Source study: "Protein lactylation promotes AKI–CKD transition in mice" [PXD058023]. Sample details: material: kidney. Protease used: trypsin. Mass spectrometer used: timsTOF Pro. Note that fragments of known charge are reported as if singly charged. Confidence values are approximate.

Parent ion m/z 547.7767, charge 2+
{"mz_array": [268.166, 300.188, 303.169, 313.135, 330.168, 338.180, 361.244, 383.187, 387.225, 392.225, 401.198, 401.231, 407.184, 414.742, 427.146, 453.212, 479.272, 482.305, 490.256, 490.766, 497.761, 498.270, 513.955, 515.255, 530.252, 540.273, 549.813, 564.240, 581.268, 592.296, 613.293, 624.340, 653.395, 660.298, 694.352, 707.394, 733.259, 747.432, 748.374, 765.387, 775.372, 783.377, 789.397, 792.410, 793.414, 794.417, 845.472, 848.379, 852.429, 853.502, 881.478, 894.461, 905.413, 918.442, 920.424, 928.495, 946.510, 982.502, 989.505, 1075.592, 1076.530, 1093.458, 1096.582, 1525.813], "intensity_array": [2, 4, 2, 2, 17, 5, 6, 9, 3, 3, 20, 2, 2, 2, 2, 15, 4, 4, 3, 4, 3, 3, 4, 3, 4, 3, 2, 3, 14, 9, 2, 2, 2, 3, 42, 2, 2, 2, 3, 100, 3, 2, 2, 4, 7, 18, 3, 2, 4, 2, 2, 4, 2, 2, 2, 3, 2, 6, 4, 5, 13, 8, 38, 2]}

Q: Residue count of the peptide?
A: 8 amino acid residues.

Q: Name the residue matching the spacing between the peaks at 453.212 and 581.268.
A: Taking the difference yields 128.056, in agreement with glutamine (Q), residue mass 128.059.

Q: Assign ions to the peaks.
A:
y2 +YR	338.180
y3 +D	453.212
y4 +Q	581.268
y5 +L	694.352
y6 +A	765.387
y7++ +K[hydroxyisobutyryl]	490.256
b2 +DK[hydroxyisobutyryl]	330.168
b3 +A	401.198
b7	920.424
y4-NH3	564.240
y6-NH3	748.374
b2-NH3	313.135
b3-H2O	383.187
b5-H2O	624.340

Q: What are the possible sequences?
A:
1) DK[hydroxyisobutyryl]ALQDYR (good)